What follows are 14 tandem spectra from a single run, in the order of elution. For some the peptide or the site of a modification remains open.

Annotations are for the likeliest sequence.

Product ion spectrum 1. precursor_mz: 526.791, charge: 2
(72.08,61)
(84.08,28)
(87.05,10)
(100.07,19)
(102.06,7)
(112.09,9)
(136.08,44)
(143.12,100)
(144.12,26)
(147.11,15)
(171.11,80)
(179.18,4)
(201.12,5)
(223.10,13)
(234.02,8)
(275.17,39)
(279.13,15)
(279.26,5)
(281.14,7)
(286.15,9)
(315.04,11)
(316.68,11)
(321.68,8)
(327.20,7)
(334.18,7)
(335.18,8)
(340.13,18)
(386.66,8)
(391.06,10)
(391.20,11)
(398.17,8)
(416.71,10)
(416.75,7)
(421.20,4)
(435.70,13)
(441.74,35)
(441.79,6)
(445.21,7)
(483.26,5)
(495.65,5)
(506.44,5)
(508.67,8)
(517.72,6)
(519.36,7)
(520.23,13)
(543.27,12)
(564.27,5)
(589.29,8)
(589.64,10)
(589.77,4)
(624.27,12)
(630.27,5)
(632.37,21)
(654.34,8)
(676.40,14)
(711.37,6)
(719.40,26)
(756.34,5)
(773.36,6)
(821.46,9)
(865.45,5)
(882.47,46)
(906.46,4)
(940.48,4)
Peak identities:
72.08,imm. V
84.08,imm. K-NH3
136.08,imm. Y
143.12,a2
147.11,y1
171.11,b2
201.12,y2-NH3
275.17,y3
316.68,y6++
334.18,b3
421.20,b4
441.74,y8++
589.29,b6-H2O
632.37,y6
719.40,y7
865.45,y8-NH3
882.47,y8
906.46,b9
Match: AVYSSVK(+43.01)GAK
Posterior probability: 0.85
Other contenders: something unlisted (prob. 0.15)
Modified residues: carbamylation on K7
Formula: C46H77N13O15
Intensity explained: 57%
Source protein: Polyadenylate-binding protein RBP45 (L484_017833, W9QQ20)

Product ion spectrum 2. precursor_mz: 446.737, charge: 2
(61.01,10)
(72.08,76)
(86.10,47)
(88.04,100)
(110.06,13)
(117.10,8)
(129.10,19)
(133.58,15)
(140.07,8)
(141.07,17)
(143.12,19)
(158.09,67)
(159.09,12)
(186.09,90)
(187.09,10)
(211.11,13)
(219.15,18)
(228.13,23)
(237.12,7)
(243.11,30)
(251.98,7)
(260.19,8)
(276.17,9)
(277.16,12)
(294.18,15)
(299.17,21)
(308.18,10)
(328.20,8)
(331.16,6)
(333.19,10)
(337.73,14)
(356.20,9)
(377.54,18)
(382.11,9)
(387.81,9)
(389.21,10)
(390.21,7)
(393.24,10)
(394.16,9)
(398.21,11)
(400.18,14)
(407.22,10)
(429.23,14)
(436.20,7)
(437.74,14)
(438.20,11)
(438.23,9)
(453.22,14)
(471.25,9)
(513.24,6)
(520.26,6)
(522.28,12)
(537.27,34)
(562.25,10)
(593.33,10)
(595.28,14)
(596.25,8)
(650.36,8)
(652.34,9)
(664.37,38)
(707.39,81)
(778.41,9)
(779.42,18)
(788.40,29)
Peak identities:
86.10,imm. L/I
158.09,a2
186.09,b2
243.11,b3
276.17,y2
328.20,a4
356.20,b4
437.74,parent-H2O++
438.23,parent-NH3++
453.22,b5-NH3
520.26,y4-NH3
537.27,y4
650.36,y5
707.39,y6
778.41,y7
Match: NAGLNFTR
Posterior probability: 0.98
Modified residues: none
Formula: C38H61N13O12
Intensity explained: 36%
Source protein: Mitochondrial outer membrane protein porin of 36 kDa (L484_021090, W9R9M3)

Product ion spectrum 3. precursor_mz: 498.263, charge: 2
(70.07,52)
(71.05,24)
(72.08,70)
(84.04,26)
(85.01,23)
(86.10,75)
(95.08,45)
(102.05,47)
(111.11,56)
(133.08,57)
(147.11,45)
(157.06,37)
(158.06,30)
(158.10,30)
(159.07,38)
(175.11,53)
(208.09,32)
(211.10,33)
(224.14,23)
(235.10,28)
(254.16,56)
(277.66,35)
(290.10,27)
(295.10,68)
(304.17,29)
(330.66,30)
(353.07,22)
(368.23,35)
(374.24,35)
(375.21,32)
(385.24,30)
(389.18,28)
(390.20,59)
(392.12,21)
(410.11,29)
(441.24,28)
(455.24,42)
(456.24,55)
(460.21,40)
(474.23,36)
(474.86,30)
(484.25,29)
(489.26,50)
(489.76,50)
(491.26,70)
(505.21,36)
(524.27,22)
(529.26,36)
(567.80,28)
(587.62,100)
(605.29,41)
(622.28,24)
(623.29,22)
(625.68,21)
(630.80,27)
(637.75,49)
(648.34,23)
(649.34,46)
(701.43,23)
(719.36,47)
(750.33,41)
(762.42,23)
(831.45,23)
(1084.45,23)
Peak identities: nothing assigned
Match: no reliable match

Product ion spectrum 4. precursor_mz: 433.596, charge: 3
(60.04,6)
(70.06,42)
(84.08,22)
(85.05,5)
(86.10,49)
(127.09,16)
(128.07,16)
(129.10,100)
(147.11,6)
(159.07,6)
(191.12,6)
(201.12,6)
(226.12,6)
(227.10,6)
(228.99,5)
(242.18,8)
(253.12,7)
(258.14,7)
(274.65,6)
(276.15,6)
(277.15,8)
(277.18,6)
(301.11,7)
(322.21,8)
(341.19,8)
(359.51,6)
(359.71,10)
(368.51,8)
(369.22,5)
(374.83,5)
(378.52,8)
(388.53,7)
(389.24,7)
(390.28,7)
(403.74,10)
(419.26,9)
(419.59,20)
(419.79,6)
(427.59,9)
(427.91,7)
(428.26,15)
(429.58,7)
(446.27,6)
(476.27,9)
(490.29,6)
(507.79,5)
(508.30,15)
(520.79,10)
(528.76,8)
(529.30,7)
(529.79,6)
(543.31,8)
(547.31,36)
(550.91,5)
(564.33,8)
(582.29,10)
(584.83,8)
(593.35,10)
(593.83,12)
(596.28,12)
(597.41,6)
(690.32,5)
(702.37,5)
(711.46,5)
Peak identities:
60.04,imm. S
70.06,imm. P
84.08,imm. K-NH3
86.10,imm. L/I
129.10,y1-H2O
147.11,y1
242.18,b2
258.14,y2-H2O
276.15,y2
322.21,b3-NH3
359.71,y6++
389.24,y3
403.74,b7-NH3++
427.59,parent-H2O+++
427.91,parent-NH3+++
476.27,y4
520.79,y9-NH3++
529.30,y9++
547.31,y5
564.33,b5-NH3
584.83,y10-NH3++
593.35,y10++
Match: LKPELK(+43.01)ASIEK
Posterior probability: 0.85
Other contenders: something unlisted (prob. 0.15)
Modified residues: carbamylation on K6
Formula: C58H103N15O18
Intensity explained: 54%

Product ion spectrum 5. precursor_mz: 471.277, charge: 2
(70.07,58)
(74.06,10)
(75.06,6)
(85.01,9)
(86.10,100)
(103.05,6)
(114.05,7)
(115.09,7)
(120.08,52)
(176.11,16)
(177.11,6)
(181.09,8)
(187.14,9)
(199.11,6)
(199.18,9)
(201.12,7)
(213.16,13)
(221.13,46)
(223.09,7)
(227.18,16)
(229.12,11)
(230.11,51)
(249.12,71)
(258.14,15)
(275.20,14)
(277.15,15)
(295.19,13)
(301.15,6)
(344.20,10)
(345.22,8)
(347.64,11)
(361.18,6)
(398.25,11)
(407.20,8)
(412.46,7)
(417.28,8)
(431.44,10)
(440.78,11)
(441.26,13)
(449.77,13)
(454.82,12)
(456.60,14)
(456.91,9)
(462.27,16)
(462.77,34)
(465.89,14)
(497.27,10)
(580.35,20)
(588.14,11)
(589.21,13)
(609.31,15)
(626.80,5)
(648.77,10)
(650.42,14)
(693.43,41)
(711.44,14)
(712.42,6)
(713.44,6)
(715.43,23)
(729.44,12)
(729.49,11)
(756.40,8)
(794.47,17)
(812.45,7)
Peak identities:
74.06,imm. T
86.10,imm. L/I
120.08,imm. F
221.13,a2
249.12,b2
344.20,b3-H2O
417.28,y3
462.27,parent-H2O++
462.77,parent-NH3++
580.35,y4
693.43,y5
794.47,y6
Match: FTIYVKK(+43.01)
Posterior probability: 0.60
Other contenders: FTIYVK(+43.01)K (prob. 0.30); something unlisted (prob. 0.10)
Too few site-determining ions to place the modification firmly.
Source protein: Pectinesterase (L484_012896, W9S4J9)

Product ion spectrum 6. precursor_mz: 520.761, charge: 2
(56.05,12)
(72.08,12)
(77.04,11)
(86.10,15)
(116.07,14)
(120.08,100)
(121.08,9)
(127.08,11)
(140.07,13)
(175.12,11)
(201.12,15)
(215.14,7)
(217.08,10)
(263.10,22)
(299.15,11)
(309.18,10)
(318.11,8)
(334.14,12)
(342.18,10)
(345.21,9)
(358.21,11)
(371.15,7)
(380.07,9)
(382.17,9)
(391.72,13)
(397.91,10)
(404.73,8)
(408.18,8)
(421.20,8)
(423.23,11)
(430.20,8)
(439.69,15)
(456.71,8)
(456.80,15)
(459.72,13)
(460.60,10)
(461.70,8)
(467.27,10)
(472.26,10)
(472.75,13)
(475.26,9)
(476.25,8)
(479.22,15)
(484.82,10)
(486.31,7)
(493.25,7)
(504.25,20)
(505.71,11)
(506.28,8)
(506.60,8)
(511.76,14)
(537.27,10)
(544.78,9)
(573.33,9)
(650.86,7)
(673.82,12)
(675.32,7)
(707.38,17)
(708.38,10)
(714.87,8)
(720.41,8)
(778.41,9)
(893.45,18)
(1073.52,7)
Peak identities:
86.10,imm. L/I
120.08,imm. F
121.08,imm. F iso1
175.12,y1
263.10,b2
334.14,b3
423.23,y3
476.25,a5
504.25,b5
511.76,parent-H2O++
537.27,y4
707.38,y6
778.41,y7
893.45,y8
Match: FN(+0.98)AGLNFTR
Posterior probability: 0.98
Modified residues: deamidation on N2
Formula: C47H69N13O14
Intensity explained: 36%
Source protein: Mitochondrial outer membrane protein porin of 36 kDa (L484_021090, W9R9M3)

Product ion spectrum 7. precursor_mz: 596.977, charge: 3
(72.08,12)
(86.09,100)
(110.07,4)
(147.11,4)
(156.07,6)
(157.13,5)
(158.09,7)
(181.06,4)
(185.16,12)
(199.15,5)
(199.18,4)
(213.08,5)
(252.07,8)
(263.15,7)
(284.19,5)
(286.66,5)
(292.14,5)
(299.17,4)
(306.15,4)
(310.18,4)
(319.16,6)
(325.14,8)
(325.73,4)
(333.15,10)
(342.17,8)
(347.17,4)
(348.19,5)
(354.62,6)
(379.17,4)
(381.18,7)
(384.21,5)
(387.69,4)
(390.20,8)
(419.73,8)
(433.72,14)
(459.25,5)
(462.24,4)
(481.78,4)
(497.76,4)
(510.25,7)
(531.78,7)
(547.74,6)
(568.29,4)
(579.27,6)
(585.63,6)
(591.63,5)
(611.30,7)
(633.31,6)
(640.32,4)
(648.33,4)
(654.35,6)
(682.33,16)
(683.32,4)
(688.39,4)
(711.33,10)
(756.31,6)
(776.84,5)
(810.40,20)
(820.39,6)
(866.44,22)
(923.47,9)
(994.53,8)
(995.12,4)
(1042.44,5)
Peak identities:
72.08,imm. V
86.09,imm. L/I
110.07,imm. H
147.11,y1
292.14,b2-NH3
306.15,b5++
333.15,b6-NH3++
433.72,b8++
462.24,y8++
497.76,y9++
510.25,y4
579.27,y5-H2O
682.33,b6
711.33,y6
810.40,y7
866.44,b8
923.47,y8
994.53,y9
Match: K(+43.01)HTSNALALVNSYAEK
Posterior probability: 0.80
Other contenders: (+43.01)-KHTSNALALVNSYAEK (prob. 0.10)
Too few site-determining ions to place the modification firmly.
Source protein: 21 kDa protein (L484_011998, W9RGV6)

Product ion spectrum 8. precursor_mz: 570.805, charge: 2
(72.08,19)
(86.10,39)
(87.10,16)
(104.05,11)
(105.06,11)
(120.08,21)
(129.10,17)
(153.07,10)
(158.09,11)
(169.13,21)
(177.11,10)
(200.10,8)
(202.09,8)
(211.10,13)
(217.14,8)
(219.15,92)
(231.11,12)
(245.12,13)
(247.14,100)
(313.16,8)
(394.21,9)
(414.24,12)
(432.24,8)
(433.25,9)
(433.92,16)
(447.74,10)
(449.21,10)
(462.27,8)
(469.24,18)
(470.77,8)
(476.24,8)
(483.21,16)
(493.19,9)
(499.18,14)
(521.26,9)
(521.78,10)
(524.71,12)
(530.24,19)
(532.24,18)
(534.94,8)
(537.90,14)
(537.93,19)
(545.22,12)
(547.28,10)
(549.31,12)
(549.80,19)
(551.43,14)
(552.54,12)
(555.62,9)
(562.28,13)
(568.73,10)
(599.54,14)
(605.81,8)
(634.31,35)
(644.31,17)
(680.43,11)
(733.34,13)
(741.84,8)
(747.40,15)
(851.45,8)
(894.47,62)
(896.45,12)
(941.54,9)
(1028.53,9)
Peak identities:
72.08,imm. V
86.10,imm. L/I
120.08,imm. F
129.10,y1-H2O
219.15,a2
247.14,b2
394.21,b3
447.74,y8++
462.27,y4
521.26,y9++
634.31,y6
747.40,y7
894.47,y8
Match: VFFLDGSGK(+43.01)K
Posterior probability: 0.80
Other contenders: VFFLDGSGKK(+43.01) (prob. 0.05)
Too few site-determining ions to place the modification firmly.
Source protein: inorganic diphosphatase (L484_010420, W9QRG5)

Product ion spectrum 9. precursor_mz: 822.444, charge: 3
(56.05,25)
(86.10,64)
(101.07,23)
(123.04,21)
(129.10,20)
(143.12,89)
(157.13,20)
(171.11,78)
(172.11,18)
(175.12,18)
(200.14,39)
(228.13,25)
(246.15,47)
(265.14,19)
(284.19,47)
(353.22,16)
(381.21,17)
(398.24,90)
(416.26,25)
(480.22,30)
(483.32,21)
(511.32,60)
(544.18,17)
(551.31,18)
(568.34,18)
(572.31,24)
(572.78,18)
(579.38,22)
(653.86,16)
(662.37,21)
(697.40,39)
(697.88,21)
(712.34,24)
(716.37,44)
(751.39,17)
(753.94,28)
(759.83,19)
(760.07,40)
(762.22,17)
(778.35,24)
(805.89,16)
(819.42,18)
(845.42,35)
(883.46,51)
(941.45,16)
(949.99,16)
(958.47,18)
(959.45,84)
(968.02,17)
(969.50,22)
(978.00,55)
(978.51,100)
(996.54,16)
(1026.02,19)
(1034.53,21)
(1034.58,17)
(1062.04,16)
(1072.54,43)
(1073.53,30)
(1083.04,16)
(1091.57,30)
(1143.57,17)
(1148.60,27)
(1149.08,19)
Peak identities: nothing assigned
Match: unknown

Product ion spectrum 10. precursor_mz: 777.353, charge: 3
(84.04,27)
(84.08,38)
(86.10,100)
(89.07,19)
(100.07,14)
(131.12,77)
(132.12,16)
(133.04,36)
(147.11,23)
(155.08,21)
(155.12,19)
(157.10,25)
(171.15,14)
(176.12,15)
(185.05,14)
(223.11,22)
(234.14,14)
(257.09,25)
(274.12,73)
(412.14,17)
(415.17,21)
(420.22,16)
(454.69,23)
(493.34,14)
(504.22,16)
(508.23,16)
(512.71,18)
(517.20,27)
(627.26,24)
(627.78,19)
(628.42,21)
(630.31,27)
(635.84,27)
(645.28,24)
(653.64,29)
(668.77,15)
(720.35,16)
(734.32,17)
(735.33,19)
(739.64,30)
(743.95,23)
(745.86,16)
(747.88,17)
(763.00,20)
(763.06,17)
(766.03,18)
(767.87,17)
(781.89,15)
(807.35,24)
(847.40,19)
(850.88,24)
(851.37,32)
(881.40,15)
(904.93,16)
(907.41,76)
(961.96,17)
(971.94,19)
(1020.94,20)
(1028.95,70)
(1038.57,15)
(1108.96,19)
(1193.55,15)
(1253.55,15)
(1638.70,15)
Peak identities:
84.04,imm. Q-NH3
84.08,imm. K-NH3
86.10,imm. L/I
133.04,imm. C(cam)
147.11,y1
234.14,y2
274.12,b2
504.22,y9++
517.20,b4
645.28,y6-H2O
734.32,y7
739.64,y20+++
807.35,y15++
847.40,y8
850.88,y16++
851.37,y16++ iso1
907.41,y17++
1028.95,y19++
1108.96,y20++
Match: LC(+57.02)DQISDAVLDAC(+57.02)LAQDADSK + a sodium ion in place of a proton (+21.982 Da) (site open)
Posterior probability: 0.40
Other contenders: something unlisted (prob. 0.60)

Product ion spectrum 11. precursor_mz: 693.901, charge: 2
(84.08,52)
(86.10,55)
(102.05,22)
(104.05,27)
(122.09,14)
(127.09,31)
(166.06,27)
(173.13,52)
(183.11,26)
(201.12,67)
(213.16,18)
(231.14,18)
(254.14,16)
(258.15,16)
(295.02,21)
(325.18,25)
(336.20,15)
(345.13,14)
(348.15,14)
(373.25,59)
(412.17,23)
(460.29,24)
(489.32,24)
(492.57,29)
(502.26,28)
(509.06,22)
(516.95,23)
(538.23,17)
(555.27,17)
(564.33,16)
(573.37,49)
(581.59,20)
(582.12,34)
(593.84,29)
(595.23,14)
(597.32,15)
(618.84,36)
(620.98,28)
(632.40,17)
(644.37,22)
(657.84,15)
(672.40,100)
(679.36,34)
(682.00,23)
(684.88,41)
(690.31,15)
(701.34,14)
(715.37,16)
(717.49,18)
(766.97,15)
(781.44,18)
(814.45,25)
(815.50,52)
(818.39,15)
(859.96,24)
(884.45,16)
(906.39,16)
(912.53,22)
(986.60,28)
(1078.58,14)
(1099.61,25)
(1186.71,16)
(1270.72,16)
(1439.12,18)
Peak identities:
86.10,imm. L/I
173.13,a2
183.11,b2-H2O
201.12,b2
373.25,y3
460.29,y4
555.27,b5-NH3
573.37,y5
593.84,y10++
644.37,y11++
701.34,b6
814.45,b7
815.50,y7
986.60,y8
1270.72,y11-NH3
Match: VTAEK(+43.01)EILSVVR
Posterior probability: 0.90
Modified residues: carbamylation on K5
Formula: C60H107N17O20
Intensity explained: 32%

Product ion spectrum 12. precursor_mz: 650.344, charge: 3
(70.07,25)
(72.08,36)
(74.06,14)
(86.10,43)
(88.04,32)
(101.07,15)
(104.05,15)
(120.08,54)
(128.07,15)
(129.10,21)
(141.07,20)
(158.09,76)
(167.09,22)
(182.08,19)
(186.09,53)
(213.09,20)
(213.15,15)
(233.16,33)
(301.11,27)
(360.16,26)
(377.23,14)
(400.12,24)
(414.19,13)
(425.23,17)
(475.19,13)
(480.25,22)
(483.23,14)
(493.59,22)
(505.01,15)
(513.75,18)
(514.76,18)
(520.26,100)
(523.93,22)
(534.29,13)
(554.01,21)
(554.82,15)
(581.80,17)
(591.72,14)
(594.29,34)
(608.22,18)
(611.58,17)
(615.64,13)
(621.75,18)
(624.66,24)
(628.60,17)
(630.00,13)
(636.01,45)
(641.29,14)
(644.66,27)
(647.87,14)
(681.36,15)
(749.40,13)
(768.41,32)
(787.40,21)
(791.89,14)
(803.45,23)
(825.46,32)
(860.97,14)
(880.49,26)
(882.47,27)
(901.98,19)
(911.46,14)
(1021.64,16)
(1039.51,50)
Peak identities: nothing assigned
Match: no reliable match

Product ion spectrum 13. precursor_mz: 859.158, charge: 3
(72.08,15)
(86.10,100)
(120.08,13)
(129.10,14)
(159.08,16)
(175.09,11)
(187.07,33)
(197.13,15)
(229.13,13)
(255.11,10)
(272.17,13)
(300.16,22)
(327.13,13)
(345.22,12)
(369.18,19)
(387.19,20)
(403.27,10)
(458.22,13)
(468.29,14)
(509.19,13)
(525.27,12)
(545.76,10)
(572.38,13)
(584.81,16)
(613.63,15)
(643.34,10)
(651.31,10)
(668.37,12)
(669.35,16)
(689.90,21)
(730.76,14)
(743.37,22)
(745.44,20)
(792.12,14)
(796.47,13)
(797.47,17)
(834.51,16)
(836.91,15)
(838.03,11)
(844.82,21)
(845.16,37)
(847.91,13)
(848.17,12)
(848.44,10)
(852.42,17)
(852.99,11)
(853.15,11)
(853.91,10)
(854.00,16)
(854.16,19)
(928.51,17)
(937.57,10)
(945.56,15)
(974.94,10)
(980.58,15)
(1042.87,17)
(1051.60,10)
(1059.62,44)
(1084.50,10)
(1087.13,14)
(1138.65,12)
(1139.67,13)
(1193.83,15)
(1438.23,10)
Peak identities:
72.08,imm. V
86.10,imm. L/I
159.08,a2
187.07,b2
272.17,a3
300.16,b3
369.18,b4-H2O
387.19,b4
458.22,b5
572.38,y5
689.90,y15++
853.15,parent-H2O+++
945.56,y20++
980.58,y9
1059.62,y22++
1138.65,y24++
Match: GELSAGK(+43.01)SVLVLGGAGGVGTHIIQLAK
Posterior probability: 0.40
Other contenders: something unlisted (prob. 0.60)

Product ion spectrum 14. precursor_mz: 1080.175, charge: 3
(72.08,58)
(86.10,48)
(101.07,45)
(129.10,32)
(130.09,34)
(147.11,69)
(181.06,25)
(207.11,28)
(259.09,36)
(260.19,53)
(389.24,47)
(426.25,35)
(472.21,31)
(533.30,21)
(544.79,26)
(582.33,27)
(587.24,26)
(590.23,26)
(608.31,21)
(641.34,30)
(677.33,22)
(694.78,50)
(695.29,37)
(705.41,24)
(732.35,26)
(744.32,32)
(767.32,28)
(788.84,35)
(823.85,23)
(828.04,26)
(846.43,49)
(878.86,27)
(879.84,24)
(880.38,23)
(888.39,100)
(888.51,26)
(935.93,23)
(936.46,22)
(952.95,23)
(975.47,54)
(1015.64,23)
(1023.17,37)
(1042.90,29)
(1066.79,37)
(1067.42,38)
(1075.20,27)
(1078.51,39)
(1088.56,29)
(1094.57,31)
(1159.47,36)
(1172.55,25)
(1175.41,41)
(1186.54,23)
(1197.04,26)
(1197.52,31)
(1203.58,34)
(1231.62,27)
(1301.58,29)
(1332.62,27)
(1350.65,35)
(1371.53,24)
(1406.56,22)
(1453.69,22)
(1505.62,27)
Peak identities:
72.08,imm. V
86.10,imm. L/I
129.10,y1-H2O
130.09,y1-NH3
147.11,y1
260.19,y2
389.24,y3
587.24,b5
694.78,b12-H2O++
744.32,b13-H2O++
767.32,b7-H2O
788.84,b14++
846.43,y7
888.39,b16++
935.93,b17-H2O++
975.47,y8
1088.56,y9
1186.54,y10-NH3
1197.04,b21++
1203.58,y10
1332.62,y11-H2O
1350.65,y11
1406.56,b12
1505.62,b13
Match: (+27.99)-DKDAEPTEFEESVAQAIFDLENTNQELK
Posterior probability: 0.25
Other contenders: something unlisted (prob. 0.75)

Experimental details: The sample analysed here came from Morus alba. Lyophilized cells washed, phenol protein extraction, methanol/ammonium acetate precipitation, trypsin digestion, C18 cleanup; Agilent 1290 UHPLC with AdvanceBio Peptide mapping column, 3-40% ACN gradient, 6550 iFunnel Q-TOF, Auto MS/MS top 20, label-free. Conditions of this sample: material: suspension culture cells; extract: total protein, phenol extraction, tryptic digest. Digestion enzyme: trypsin. Precursors were fragmented using CID; instrument: 6550 iFunnel Q-TOF LC/MS.